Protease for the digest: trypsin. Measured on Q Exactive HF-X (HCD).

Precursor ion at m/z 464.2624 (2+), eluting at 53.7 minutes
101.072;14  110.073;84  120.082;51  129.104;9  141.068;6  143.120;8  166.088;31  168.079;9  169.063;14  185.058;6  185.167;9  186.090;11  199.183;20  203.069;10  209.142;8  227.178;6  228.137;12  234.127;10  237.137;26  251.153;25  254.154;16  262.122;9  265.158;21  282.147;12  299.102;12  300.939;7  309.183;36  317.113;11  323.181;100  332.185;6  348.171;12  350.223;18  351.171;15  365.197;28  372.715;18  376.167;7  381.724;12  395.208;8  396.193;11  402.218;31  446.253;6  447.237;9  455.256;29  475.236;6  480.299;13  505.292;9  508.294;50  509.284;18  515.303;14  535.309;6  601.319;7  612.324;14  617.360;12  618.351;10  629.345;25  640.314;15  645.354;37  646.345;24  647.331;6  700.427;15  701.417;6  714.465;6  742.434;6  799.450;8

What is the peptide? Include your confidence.
1. QGLNLHVF (confidence 0.99)

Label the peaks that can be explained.
166.088 y1; 265.158 y2; 402.218 y3; 515.303 y4; 629.345 y5; 742.434 y6; 799.450 y7; 186.090 b2; 332.185 b6^2+; 381.724 b7^2+; 612.324 y5-NH3; 168.079 b2-H2O; 169.063 b2-NH3; 282.147 b3-NH3; 395.208 b4-H2O; 396.193 b4-NH3; 508.294 b5-H2O; 645.354 b6-H2O; 323.181 b6-H2O^2+; 372.715 b7-H2O^2+; 101.072 a1; 455.256 prec-H2O^2+; 209.142 int. HV-CO; 228.137 int. LN; 237.137 int. HV; 251.153 int. LH; 350.223 int. LHV; 365.197 int. NLH; 110.073 immonium H; 120.082 immonium F

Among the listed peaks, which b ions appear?
b2, b6 and b7.